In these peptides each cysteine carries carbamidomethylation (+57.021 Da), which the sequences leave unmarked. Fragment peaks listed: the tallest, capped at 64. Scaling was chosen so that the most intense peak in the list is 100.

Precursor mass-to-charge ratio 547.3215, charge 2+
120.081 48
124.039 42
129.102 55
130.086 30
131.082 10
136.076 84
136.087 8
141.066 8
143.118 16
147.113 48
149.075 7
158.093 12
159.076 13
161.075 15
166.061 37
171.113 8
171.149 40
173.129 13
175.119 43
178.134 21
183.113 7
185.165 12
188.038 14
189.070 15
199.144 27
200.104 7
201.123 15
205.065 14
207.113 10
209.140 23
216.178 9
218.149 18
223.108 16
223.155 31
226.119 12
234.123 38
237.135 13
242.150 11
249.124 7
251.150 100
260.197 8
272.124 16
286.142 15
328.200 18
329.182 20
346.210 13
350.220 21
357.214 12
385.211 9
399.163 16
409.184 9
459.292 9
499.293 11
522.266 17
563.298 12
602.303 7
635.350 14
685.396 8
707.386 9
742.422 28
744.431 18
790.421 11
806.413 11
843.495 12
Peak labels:
y1 +K 147.113
y2 +A 218.149
y3 +Q 346.210
y4 +I 459.292
y7 +GDI 744.431
y8 +V 843.495
b2 +LH 251.150
b3 +V 350.220
b5 +GD 522.266
b6 +I 635.350
y1-H2O 129.102
y1-NH3 130.086
y2-NH3 201.123
y3-H2O 328.200
y3-NH3 329.182
a2 223.155
VGD internal 272.124
GDI internal 286.142
VGDI internal 385.211
HVGD internal 409.184
ID: LHVGDIIQAK, 99%
Molecular formula: C49H84N14O14
Calculated monoisotopic mass: 1092.6291 Da
Mass error: -0.6 ppm
Explained intensity: 38%
Cleavages seen: 7 of 9
Residues the ladder does not order: L1-H2, G4-D5

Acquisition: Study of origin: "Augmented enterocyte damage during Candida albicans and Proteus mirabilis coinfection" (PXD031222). Organisms in this study: Candida albicans and Proteus mirabilis HI4320. Recorded for this sample: strain: HI4320; medium: KBM cell culture medium; treatment: none (unconditioned medium); time: 5 h. Cleaved with trypsin. Recorded on Q Exactive HF.